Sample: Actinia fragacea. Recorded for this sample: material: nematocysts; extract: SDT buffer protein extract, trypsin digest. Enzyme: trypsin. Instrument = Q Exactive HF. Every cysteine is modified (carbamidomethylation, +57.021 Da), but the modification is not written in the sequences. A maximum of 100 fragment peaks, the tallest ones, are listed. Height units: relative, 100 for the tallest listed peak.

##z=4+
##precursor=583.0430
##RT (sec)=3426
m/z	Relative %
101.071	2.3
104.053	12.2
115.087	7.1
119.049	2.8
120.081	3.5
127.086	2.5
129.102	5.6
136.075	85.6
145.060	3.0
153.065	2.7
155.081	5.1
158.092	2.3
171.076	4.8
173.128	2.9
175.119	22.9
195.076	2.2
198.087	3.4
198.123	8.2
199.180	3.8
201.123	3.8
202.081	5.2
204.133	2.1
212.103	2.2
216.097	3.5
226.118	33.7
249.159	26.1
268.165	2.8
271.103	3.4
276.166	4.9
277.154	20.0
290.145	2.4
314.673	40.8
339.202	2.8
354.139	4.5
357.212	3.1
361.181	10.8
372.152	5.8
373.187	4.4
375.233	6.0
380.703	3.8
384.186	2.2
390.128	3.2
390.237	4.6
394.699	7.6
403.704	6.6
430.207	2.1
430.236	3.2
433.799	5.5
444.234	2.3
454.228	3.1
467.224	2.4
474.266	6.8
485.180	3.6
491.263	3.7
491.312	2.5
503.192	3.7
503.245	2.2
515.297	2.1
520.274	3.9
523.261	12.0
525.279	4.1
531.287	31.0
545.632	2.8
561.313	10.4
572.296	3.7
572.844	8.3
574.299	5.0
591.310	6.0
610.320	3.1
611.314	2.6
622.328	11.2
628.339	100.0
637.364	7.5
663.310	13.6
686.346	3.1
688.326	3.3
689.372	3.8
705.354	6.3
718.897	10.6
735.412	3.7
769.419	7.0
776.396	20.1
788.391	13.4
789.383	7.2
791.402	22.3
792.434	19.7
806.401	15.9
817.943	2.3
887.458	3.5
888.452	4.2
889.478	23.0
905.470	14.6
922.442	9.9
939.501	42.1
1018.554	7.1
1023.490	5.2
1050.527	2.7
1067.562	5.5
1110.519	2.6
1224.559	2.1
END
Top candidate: KDLYANTVLSGGSTMYPGIADR
Match confidence: 99%
Other possibilities: -
Molecular formula: C101H161N27O34S
Theoretical neutral mass: 2328.1420 Da
Precursor mass error: +0.4 ppm
Observed mass: 2328.143 Da
Ion assignments:
ion	m/z
y1	175.12
y2	290.15
y3	361.18
y4	474.27
y5	531.29
y6	628.34
y6++	314.67
y7	791.40
y8	922.44
y9	1023.49
y10	1110.52
y12	1224.56
b3	357.21
b4	520.27
b5	591.31
b6	705.35
b7	806.40
b7++	403.70
b8	905.47
b9	1018.55
b12++	610.32
y1-NH3	158.09
y6-NH3	611.31
b2-H2O	226.12
b3-H2O	339.20
b4-NH3	503.25
b6-NH3	688.33
b7-H2O	788.39
b7-H2O++	394.70
b8-H2O	887.46
b8-H2O++	444.23
PG-CO internal	127.09
SG internal	145.06
PG internal	155.08
TV-CO internal	173.13
NT-H2O internal	198.09
TV internal	201.12
SGG internal	202.08
NT internal	216.10
LY-CO internal	249.16
PGI internal	268.17
LY internal	277.15
PGIAD internal	454.23
imm. M	104.05
imm. Y	136.08